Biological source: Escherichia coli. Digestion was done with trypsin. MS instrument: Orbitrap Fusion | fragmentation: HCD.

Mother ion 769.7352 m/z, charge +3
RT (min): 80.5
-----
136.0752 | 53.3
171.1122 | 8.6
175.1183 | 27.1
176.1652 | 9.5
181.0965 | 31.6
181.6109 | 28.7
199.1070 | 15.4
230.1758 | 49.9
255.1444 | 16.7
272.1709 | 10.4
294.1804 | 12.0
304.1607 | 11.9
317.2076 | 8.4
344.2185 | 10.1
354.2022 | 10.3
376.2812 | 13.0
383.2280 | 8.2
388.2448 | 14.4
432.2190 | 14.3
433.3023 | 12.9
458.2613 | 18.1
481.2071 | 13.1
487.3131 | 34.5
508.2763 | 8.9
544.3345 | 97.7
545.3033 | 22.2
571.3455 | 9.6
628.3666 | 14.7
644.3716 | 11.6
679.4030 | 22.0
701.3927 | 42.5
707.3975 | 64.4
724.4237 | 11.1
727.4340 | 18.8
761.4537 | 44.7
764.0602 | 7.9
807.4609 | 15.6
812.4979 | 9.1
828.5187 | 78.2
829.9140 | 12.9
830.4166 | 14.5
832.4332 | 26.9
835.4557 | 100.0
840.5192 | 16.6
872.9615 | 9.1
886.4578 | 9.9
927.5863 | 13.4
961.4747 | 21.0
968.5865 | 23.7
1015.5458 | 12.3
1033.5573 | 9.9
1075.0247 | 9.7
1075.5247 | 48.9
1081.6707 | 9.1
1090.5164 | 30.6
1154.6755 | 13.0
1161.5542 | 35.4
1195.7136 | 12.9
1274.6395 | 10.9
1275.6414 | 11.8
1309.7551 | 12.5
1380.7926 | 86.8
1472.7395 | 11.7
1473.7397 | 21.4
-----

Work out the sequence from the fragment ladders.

Charge 3+ and m/z 769.7352 put the neutral mass of the precursor at 2306.184 Da.

Stepping through the y ions from the C-terminus, beginning from water plus a proton (19.018):
y1 175.1183: +156.1005 = R
y2 304.1607: +129.0424 = E
y3 432.2190: +128.0583 = Q
y4 545.3033: +113.0843 = L/I
y5 644.3716: +99.0683 = V
y6 701.3927: +57.0211 = G
y7 832.4332: +131.0405 = M
y8 961.4747: +129.0415 = E
y9 1090.5164: +129.0417 = E
y10 1161.5542: +71.0378 = A
y11 1274.6395: +113.0853 = L/I
y13 1472.7395: +198.1000 = a gap (could be P + T, in either order)
The whole peptide (MH+) lies 834.45 above the last y ion, matching unidentified residues

b series, N-terminal residue first, counted from a proton (1.007):
b? 707.3975: +706.3902 = unidentified residues
b? 835.4557: +128.0582 = Q
b? 1033.5573: +198.1016 = a gap (could be P + T, in either order)

Together the steps give [gap 706.3902]Q[gap 198.1016]LAEEMGVLQER, with each open stretch written as its mass. Each L may be isoleucine.

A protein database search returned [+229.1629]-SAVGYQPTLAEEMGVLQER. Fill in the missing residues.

[+229.1629]-SAVGY weighs 706.385, for the gap of 706.3902.
PT weighs 198.100, for the gap of 198.1016.
Its calculated mass is 2306.178 Da, and the precursor gives 2306.184.

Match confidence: almost certain, 99%
Fragment matches: imm Y 136.08; internal AV 171.11; y1 175.12; internal PT-H2O 181.10; internal PT 199.11; y2 304.16; internal PTLA 383.23; y3 432.22; y4 545.30; y5 644.37; y6 701.39; b5 707.40; parent-NH3 3+ 764.06; y7 832.43; b6 835.46; y8 961.47; b8-H2O 1015.55; b8 1033.56; y9 1090.52; y10 1161.55; y11 1274.64; y11 M+1 1275.64; y13 1472.74